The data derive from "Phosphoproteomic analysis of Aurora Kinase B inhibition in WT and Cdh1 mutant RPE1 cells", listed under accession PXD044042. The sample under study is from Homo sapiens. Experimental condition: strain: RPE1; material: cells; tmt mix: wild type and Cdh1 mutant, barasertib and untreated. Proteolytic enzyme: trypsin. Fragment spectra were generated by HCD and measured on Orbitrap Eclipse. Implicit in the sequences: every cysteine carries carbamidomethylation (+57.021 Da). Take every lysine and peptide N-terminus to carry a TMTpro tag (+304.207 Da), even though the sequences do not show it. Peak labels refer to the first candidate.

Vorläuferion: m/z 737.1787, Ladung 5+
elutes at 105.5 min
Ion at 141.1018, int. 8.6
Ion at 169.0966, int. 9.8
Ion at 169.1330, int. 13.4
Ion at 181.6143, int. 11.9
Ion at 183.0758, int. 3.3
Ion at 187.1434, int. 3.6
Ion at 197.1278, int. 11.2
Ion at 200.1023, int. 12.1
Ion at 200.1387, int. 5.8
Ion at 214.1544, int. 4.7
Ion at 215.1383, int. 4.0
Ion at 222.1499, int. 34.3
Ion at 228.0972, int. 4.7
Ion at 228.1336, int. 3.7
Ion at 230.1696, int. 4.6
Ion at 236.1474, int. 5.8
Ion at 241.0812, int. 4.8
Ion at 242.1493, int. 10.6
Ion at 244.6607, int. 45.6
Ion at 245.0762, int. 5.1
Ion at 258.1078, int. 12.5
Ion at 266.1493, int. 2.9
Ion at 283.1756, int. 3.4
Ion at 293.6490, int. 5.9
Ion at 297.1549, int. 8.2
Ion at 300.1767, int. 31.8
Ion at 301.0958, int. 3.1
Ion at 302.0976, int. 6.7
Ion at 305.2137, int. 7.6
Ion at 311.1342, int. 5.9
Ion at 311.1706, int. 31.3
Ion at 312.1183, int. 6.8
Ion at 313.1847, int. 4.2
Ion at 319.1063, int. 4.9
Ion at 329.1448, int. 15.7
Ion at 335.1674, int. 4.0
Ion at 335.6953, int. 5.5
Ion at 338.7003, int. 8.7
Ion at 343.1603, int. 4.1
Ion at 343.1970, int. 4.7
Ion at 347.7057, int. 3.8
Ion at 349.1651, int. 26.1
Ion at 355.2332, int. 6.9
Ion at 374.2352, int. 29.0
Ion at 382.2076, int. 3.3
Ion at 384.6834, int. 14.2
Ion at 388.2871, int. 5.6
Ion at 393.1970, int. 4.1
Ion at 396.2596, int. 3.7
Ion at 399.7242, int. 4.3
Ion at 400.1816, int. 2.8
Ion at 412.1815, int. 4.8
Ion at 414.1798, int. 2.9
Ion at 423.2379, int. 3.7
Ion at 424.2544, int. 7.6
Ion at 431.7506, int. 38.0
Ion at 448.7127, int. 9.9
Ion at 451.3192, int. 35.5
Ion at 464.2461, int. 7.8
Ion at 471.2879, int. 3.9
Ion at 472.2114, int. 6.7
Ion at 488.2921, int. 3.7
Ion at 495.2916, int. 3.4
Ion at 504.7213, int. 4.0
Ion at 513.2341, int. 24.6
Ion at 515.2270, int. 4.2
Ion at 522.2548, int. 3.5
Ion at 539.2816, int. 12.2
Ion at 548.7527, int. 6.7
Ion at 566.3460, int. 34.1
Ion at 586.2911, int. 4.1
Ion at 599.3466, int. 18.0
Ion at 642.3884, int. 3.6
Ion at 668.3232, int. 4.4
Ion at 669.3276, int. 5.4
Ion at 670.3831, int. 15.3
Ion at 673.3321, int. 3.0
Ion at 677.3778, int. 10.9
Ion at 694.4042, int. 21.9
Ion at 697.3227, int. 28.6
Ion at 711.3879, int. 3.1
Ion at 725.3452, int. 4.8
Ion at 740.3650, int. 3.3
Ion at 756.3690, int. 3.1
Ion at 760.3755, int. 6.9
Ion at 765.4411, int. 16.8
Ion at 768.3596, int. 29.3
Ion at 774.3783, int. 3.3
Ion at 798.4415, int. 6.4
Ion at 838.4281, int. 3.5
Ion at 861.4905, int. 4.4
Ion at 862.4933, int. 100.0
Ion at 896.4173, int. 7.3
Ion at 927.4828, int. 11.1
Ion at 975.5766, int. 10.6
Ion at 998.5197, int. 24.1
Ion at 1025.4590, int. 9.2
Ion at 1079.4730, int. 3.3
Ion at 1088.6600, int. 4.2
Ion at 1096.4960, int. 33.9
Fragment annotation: AP-CO internal = 141.1018, AP internal = 169.0966, PV-CO internal = 169.1330, LT-CO internal = 187.1434, PV internal = 197.1278, QA internal = 200.1023, NI-CO internal = 200.1387, IQ-CO internal = 214.1544, LT internal = 215.1383, NI internal = 228.1336, IQ internal = 242.1493, DE internal = 245.0762, QE internal = 258.1078, PQA internal = 297.1549, TGC-H2O internal = 301.0958, DEG internal = 302.0976, intact tag = 305.2137, AQE-H2O internal = 311.1342, PVN internal = 311.1706, TGC internal = 319.1063, AQE internal = 329.1448, y3-H2O++ = 338.7003, NID internal = 343.1603, TIQ internal = 343.1970, y3++ = 347.7057, IQL internal = 355.2332, APVN internal = 382.2076, AQEA internal = 400.1816, PAQD internal = 412.1815, y5-NH3++ = 423.2379, PVNI internal = 424.2544, y5++ = 431.7506, y1 = 451.3192, b2-H3PO4 = 471.2879, b1 = 472.2114, y6++ = 488.2921, PVNID internal = 539.2816, y2 = 566.3460, b3-H3PO4 = 599.3466, PVNIDE internal = 668.3232, a3 = 669.3276, b4-H3PO4 = 670.3831, y3-NH3 = 677.3778, y3 = 694.4042, b3 = 697.3227, a4 = 740.3650, y4 = 765.4411, b4 = 768.3596, b5-H3PO4 = 798.4415, y5 = 862.4933, b5 = 896.4173, b6-H3PO4 = 927.4828, y6 = 975.5766, b7-H3PO4 = 998.5197, b6 = 1025.4590, b7-NH3 = 1079.4730, y7 = 1088.6600, b7 = 1096.4960
Proposed sequence: S(+79.97)PQAQEAPVNIDEGLTGCTIQLLPAQDK (0.99)
Chemical formula: C143[13C]14H260N37[15N]4O55PS; Calculated monoisotopic mass: 3680.8618 Da; Error: -1.3 ppm; Explained intensity: 66%; Bonds covered: 13 of 27; Organism: Homo sapiens